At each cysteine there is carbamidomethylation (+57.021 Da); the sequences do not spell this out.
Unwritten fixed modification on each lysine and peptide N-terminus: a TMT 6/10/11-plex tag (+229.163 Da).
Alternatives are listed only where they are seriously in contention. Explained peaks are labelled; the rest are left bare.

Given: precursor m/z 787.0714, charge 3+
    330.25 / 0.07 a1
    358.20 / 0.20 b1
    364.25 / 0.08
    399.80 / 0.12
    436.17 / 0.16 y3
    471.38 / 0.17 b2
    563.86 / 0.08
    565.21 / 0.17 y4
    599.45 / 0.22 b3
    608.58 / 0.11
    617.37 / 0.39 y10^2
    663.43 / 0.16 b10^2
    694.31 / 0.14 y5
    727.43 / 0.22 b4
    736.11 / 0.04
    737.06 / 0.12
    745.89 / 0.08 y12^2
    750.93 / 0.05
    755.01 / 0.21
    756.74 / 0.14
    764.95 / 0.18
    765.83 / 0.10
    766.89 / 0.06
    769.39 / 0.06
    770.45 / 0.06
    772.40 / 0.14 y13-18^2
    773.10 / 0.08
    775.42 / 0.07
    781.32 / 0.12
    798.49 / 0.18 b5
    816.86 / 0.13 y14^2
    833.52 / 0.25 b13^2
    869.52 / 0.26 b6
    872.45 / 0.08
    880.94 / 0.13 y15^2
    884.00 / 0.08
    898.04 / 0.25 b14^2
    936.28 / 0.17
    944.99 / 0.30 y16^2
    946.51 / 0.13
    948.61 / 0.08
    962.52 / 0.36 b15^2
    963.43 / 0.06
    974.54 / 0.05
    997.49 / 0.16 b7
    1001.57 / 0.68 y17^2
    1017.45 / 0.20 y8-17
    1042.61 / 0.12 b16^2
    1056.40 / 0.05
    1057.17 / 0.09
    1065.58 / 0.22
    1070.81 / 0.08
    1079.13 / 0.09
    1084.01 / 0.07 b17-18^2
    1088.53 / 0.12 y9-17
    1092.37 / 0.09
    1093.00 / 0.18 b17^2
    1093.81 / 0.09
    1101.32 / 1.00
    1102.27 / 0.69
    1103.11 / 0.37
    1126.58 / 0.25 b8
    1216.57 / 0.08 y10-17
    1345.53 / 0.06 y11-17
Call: QLQQAAQEQAALREECTR [0.99]
Chemical formula: C93[13C]4H164N31[15N]O34S
Monoisotopic mass: 2358.1913 Da
Mass error: +0.5 ppm
Protein match: Pericentrin (PCNT, O95613)
Taxon: Homo sapiens
Measured neutral mass: 2358.192 Da
Order not fixed by the main ion series: Q9-A10, A11-R13

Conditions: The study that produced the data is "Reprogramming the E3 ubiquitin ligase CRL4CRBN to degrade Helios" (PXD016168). The sample analysed here came from Homo sapiens. Sample conditions: run type: fraction series; strain: Jurkat; material: cells; health: T-cell acute lymphoblastic leukemia cell line; time: 4 hours; tmt channels: vehicle (DMSO) x3, ALV1 1 µM, ALV2 1 µM; fraction: 3. Digestion: trypsin. The mass spectrometer used was Orbitrap Fusion Lumos, with CID as the fragmentation method. MS2 resolution: low (0.5 m/z tolerance).